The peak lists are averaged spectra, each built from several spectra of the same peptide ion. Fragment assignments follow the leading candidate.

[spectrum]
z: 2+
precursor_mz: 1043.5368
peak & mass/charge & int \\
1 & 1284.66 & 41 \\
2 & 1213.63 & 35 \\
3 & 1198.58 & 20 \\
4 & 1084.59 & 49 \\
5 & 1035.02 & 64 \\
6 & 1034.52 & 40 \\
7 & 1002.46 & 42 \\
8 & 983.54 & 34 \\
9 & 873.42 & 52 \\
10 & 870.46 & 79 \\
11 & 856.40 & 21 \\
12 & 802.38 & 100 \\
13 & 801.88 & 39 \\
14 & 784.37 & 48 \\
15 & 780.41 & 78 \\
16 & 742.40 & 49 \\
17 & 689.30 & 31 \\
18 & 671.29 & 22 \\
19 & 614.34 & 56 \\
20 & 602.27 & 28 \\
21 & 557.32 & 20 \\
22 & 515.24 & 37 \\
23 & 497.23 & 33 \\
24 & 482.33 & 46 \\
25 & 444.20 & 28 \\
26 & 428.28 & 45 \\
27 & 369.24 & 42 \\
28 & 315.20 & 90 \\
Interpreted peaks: b8 at 802.38 | y3 at 315.20 | y8 at 870.46 | p-17^2 at 1035.02 | y6 at 614.34 | b9 at 873.42 | y10 at 1084.59 | y7 at 742.40 | b8-18 at 784.37 | y4 at 428.28 | b10 at 1002.46 | y12 at 1284.66 | p-18^2 at 1034.52 | b5 at 515.24 | y11 at 1213.63 | y9 at 983.54 | b5-18 at 497.23 | b7 at 689.30 | b6 at 602.27 | b4 at 444.20 | b7-18 at 671.29 | b9-17 at 856.40 | y5 at 557.32 | b12-18 at 1198.58
ID: LENSASSLAETIQQGELPAK
Match probability: 99%
Alternatives: none close
Calculated monoisotopic mass: 2085.0590 Da; Cleavages seen: 14 of 19; Residues whose order the peaks leave open: L1-S4, P18-K20

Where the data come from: Organism of origin: Zea mays. Which fragmentation method? CID.